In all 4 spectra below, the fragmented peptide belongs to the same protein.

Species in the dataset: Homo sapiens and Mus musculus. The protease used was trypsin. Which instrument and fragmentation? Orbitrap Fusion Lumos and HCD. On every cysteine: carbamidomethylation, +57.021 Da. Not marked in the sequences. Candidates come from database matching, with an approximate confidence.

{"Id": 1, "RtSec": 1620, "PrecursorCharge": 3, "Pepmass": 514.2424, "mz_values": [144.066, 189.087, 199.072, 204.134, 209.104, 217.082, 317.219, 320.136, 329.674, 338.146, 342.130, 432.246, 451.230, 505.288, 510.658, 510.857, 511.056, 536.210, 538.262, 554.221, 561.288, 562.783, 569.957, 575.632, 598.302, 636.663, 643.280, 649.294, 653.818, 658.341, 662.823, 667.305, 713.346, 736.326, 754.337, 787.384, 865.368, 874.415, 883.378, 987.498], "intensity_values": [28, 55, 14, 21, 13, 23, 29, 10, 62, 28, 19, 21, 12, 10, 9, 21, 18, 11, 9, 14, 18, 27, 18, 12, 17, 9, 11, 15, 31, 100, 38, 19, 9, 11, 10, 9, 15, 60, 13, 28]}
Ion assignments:
189.087 a2
199.072 b2-18
204.134 y2
209.104 int AH
217.082 b2
317.219 y3
320.136 int EAH-18
329.674 y6^2
338.146 int EAH
342.130 int PED
432.246 y4
451.230 int EAHI
536.210 b5-18
554.221 b5
561.288 y5
562.783 y10^2
598.302 y11^2
649.294 b6-18
653.818 y12-18^2
658.341 y6
662.823 y12^2
667.305 b6
713.346 y13^2
736.326 b7-18
754.337 b7
787.384 y7
865.368 b8-18
874.415 y8
883.378 b8
987.498 y9
Possible identities:
* DTEAHISEPEDLGK, 0.99

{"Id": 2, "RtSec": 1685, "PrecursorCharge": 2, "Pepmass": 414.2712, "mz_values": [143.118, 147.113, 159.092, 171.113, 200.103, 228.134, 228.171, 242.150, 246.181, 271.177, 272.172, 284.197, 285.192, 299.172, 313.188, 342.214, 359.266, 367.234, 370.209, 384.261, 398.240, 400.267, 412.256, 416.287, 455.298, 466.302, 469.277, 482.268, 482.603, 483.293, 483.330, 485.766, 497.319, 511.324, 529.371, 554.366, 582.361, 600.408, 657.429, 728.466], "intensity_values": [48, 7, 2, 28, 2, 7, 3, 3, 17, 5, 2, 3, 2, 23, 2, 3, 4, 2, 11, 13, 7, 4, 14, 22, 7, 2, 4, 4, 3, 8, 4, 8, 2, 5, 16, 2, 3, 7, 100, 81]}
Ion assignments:
143.118 a2
147.113 y1
171.113 b2
200.103 int AGA
228.134 b3
228.171 y2-18
242.150 int GAI
246.181 y2
271.177 a4
284.197 int IGI
299.172 b4
313.188 int AGAI
359.266 y3
384.261 a5
412.256 b5
416.287 y4
469.277 b6
529.371 y5
554.366 a7
582.361 b7
600.408 y6
657.429 y7
728.466 y8
Possible identities:
* VAGAIGIVK, 0.99

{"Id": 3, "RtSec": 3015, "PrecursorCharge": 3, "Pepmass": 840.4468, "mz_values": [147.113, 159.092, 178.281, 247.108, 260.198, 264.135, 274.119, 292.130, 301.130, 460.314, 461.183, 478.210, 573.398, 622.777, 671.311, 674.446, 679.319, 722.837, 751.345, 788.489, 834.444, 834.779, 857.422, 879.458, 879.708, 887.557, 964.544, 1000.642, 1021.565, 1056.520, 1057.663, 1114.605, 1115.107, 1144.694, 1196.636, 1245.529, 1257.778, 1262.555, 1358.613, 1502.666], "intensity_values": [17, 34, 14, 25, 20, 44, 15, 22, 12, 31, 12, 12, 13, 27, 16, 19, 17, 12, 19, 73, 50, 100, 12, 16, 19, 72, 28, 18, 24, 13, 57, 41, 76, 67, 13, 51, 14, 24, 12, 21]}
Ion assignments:
147.113 y1
159.092 imm(W)
260.198 y2
264.135 a2
274.119 b2-18
292.130 b2
301.130 int WN
460.314 y4
461.183 b3-17
478.210 b3
573.398 y5
622.777 b10-18^2
671.311 int PRNSSE
674.446 y6
679.319 b11-18^2
722.837 b12-18^2
751.345 b13-18^2
788.489 y7
834.444 precursor-18^3
834.779 precursor-17^3
857.422 b15-18^2
887.557 y8
964.544 y18^2
1000.642 y9
1021.565 y19^2
1057.663 y10
1114.605 y20^2
1115.107 y20^2 13C
1144.694 y11
1245.529 b10-17
1257.778 y12
1262.555 b10
1358.613 b11-17
1502.666 b13-17
Possible identities:
* QYWNPRNSSELSGLVNTISILK, 0.99

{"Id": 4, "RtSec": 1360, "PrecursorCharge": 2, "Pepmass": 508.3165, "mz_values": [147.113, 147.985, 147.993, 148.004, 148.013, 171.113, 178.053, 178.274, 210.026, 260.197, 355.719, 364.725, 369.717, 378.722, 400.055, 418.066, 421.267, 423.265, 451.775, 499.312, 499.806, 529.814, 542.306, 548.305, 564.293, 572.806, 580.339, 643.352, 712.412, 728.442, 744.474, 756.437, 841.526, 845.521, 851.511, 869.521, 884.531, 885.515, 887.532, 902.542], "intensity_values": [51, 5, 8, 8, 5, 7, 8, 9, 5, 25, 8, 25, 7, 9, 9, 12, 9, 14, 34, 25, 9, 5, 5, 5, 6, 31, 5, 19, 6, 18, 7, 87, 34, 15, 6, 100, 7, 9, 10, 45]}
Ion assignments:
147.113 y1
171.113 b2
260.197 y2
369.717 b7-18^2
378.722 b7^2
423.265 y7^2
451.775 y8^2
499.312 precursor-18^2
499.806 precursor-17^2
542.306 b5
643.352 b6
728.442 a7
744.474 y6
756.437 b7
841.526 a8
845.521 y7
851.511 b8-18
869.521 b8
884.531 y8-18
885.515 y8-17
902.542 y8
Possible identities:
* LGTNRTLLK, 0.99

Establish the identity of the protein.
5'-3' DNA helicase ZGRF1 (ZGRF1, Q86YA3, Homo sapiens).